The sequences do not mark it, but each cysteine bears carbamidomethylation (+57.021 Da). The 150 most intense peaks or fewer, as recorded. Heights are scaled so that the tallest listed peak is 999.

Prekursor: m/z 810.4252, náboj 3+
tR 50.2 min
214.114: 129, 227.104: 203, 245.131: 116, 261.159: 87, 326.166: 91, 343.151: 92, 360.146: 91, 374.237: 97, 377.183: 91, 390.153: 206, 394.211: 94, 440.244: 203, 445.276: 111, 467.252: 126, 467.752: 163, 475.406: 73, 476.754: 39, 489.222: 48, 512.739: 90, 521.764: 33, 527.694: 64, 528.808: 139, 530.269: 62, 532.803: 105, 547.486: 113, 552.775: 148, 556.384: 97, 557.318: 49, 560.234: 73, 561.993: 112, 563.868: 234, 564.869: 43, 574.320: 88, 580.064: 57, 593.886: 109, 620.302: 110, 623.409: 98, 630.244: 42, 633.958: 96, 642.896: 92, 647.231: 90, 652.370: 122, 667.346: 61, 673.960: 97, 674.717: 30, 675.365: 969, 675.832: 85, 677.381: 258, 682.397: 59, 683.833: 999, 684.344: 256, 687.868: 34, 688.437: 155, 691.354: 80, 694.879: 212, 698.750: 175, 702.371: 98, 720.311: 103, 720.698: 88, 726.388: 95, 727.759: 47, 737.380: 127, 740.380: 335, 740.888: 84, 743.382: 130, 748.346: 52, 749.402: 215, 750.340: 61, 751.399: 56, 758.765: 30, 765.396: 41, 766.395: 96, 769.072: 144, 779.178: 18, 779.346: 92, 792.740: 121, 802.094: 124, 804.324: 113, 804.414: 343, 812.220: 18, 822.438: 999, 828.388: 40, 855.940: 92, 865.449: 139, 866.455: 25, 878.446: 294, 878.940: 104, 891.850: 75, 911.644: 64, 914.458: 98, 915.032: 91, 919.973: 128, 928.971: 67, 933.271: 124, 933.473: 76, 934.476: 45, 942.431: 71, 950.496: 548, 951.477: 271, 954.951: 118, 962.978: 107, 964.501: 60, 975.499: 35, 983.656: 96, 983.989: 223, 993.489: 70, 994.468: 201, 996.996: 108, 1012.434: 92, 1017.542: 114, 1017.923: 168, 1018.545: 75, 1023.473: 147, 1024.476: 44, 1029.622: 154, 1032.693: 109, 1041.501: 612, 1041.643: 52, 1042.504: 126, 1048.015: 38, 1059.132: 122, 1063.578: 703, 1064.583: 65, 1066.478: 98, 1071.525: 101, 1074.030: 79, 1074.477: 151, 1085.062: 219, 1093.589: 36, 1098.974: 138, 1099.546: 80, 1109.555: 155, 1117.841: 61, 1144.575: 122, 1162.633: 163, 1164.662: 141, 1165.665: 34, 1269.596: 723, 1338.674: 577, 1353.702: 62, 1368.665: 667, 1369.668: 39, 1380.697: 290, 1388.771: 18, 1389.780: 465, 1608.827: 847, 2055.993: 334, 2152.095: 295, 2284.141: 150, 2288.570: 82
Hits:
#1 VNYKPFEYPEVLQFTEAINK	confident
Mods: none | Elemental formula: C115H169N25O33 | Calculated monoisotopic mass: 2428.2315 Da | Cleavages seen: 15 of 19 | Protein: ribonucleoside-diphosphate reductase (BKM63_19660, A0A1J7BN86) | Position in protein: 8-27 | Taxon: Flavobacterium johnsoniae | Order not shown by the fragments: V1-Y3, P9-E10, N19-K20
Peaks accounted for: 822.438: y7; 683.833: b11(2+); 675.365: y6; 1063.578: y9; 1041.501: b8; 950.496: y8; 804.414: b13(2+); 740.380: b12(2+); 2055.993: b17; 2152.095: b18-NH3; 878.446: b7; 983.989: b16-H2O(2+); 1085.062: b18(2+); 749.402: b6; 694.879: y12(2+); 227.104: internal PE; 1162.633: y10; 1023.473: b8-H2O; 1042.504: b8 13C; 245.131: internal PF; 445.276: y4; 962.978: y16(2+); 914.458: y15(2+); 374.237: y3; 377.183: b3; 512.739: b8-NH3(2+); 574.320: y5; 261.159: y2; 740.888: b12(2+) 13C; 1099.546: y18-H2O(2+); 933.473: y8-NH3; 1064.583: y9 13C; 934.476: y8-NH3 13C; 1024.476: b8-H2O 13C

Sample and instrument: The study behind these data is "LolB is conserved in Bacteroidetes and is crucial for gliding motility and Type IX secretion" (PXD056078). The sample is from Flavobacterium johnsoniae. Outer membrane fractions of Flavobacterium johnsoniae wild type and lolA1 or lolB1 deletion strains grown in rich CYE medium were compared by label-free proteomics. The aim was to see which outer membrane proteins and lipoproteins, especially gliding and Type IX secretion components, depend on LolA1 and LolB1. Proteins were subjected to digestion with trypsin. Instrument used: timsTOF Pro.